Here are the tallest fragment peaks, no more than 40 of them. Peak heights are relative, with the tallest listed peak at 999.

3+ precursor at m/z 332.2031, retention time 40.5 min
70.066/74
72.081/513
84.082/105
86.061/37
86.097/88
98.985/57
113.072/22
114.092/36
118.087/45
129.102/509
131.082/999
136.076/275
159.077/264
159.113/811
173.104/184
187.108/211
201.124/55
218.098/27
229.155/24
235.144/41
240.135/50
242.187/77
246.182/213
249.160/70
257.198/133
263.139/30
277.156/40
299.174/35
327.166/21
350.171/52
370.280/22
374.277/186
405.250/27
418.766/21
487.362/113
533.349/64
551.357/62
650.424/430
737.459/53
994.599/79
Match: SASVYIKKV (prob. 98%)
Elemental formula: C46H79N11O13
Bonds covered: 6 of 8
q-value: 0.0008
From protein: Cullin-3 (CUL3, Q13618)
Taxon: Homo sapiens
Observed mass: 993.587 Da
Residues whose order the peaks leave open: S1-A2, S3-V4
Annotated peaks:
ion	m/z
immonium V	72.081
immonium K-17	84.082
immonium L/I	86.097
y1	118.087
a2	131.082
immonium Y	136.076
b2	159.077
SV-28 internal	159.113
SV internal	187.108
y2-17	229.155
VY-28 internal	235.144
IK internal	242.187
y2	246.182
YI-28 internal	249.160
KK internal	257.198
VY internal	263.139
YI internal	277.156
b4-18	327.166
SVY internal	350.171
IKK internal	370.280
y3	374.277
YIK internal	405.250
y7(2+)	418.766
y4	487.362
YIKK internal	533.349
y5	650.424
precursor	994.599

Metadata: The biological material was derived from Homo sapiens. Sample details: extract: MHC class I immunoprecipitated peptides. The peptides were not produced by a protease digestion step. Instrument for these spectra: orbitrap.